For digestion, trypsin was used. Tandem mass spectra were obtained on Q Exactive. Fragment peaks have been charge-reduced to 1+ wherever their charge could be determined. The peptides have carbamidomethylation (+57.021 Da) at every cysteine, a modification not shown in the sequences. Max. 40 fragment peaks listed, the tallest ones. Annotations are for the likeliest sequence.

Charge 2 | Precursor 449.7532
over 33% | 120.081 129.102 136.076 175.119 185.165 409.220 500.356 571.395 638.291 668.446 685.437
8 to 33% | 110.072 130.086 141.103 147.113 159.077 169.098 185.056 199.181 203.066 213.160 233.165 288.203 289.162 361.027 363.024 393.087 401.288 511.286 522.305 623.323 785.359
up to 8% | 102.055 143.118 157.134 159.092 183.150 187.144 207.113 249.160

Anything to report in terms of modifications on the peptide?
No modification to report.

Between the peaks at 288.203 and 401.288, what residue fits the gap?
With a residue mass of 113.084, leucine or isoleucine (L/I) matches the gap of 113.085.

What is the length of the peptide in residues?
8 residues long.

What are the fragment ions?
y1 175.119
y2 288.203
y3 401.288
y4 500.356
y5 571.395
y6 668.446
a2 203.066

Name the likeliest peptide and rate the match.
1. DDPAVLLR | 0.99